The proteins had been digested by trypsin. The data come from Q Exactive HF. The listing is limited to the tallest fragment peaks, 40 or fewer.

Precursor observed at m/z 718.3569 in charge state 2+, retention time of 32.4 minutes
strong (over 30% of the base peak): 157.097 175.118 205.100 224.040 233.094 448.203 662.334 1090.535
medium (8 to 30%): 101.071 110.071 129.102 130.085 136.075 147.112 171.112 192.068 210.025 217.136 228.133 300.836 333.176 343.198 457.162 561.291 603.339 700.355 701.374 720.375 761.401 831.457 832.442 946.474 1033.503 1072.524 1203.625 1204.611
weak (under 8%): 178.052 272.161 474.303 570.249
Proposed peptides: {"TMIGSNAVTIN[Deamidated]GEK": 0.99}
Modified residues: deamidation on N11 | Formula: C59H102N16O23S | Mass error: -2.2 ppm | Matched intensity: 59% | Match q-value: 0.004 | Order not shown by the fragments: T1-M2, G12-E13
Annotation:
129.102: y1-H2O
130.085: y1-NH3
147.112: y1
171.112: int(IG)
205.100: a2
233.094: b2
272.161: int(AVT)
333.176: y3
448.203: y4
561.291: y5
662.334: y6
761.401: y7
832.442: y8
946.474: y9
1033.503: y10
1072.524: y11-H2O
1090.535: y11
1203.625: y12